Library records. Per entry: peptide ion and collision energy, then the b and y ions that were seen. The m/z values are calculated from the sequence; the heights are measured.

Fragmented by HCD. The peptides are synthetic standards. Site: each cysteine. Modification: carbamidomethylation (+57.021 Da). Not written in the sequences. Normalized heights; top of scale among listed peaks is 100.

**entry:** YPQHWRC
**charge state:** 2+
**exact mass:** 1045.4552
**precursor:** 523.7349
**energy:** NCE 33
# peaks
1) 179.048/9 "y1"
2) 261.123/10 "b2"
3) 329.648/24 "y4^2"
4) 335.150/18 "y2"
5) 393.677/7 "y5^2"
6) 434.714/5 "b6^2"
7) 442.203/62 "y6^2"
8) 521.229/59 "y3"
9) 658.288/100 "y4"
10) 712.320/4 "b5"
11) 786.346/55 "y5"
12) 883.399/27 "y6"

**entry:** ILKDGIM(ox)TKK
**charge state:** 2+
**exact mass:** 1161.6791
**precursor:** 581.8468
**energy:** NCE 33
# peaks
1) 147.113/21 "y1"
2) 227.175/21 "b2"
3) 275.208/9 "y2"
4) 376.255/9 "y3"
5) 404.715/2 "y7^2"
6) 468.763/87 "y8^2"
7) 470.297/10 "b4"
8) 523.291/13 "y4"
9) 525.305/61 "y9^2"
10) 527.319/3 "b5"
11) 636.375/2 "y5"
12) 640.403/3 "b6"
13) 693.396/35 "y6"
14) 787.438/3 "b7"
15) 808.423/100 "y7"
16) 888.486/2 "b8"
17) 936.518/88 "y8"
18) 1016.581/5 "b9"
19) 1049.602/13 "y9"

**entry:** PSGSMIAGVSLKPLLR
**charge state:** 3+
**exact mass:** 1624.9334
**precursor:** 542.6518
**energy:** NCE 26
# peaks
1) 175.119/5 "y1"
2) 185.092/18 "b2"
3) 242.114/3 "b3"
4) 249.674/1 "y4^2"
5) 313.721/2 "y5^2"
6) 329.146/4 "b4"
7) 370.263/1 "y6^2"
8) 401.287/1 "y3"
9) 413.779/9 "y7^2"
10) 460.186/4 "b5"
11) 463.313/2 "y8^2"
12) 491.824/8 "y9^2"
13) 498.340/31 "y4"
14) 527.343/14 "y10^2"
15) 573.270/6 "b6"
16) 583.885/14 "y11^2"
17) 626.435/10 "y5"
18) 644.307/3 "b7"
19) 649.405/13 "y12^2"
20) 692.921/17 "y13^2"
21) 701.329/7 "b8"
22) 721.432/68 "y14^2"
23) 726.418/1 "b15^2"
24) 739.519/7 "y6"
25) 764.948/100 "y15^2"
26) 800.397/4 "b9"
27) 826.551/17 "y7"
28) 887.429/2 "b10"
29) 925.619/1 "y8"
30) 982.641/10 "y9"
31) 1053.678/10 "y10"
32) 1166.762/1 "y11"

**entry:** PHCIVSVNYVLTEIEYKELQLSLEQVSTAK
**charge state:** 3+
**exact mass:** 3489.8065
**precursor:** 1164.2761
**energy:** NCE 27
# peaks
1) 235.119/100 "b2"
2) 395.150/28 "b3"
3) 406.230/18 "y4"
4) 508.234/27 "b4"
5) 535.758/9 "b9^2"
6) 607.302/29 "b5"
7) 633.357/16 "y6"
8) 692.358/14 "b12^2"
9) 868.975/9 "y15^2"
10) 875.483/16 "y8"
11) 877.943/9 "b15^2"
12) 933.496/8 "y16^2"
13) 962.515/31 "y9"
14) 1070.509/19 "b9"
15) 1075.599/11 "y10"
16) 1088.043/11 "b18^2"
17) 1144.585/14 "b19^2"
18) 1203.658/11 "y11"
19) 1265.156/12 "b21^2"
20) 1349.713/12 "y23^2"
21) 1442.763/22 "y25^2"
22) 1445.785/14 "y13"
23) 1492.297/14 "y26^2"
24) 1493.765/26 "b25^2"
25) 1512.752/9 "b13"
26) 1625.836/9 "b14"
27) 1628.855/20 "y28^2"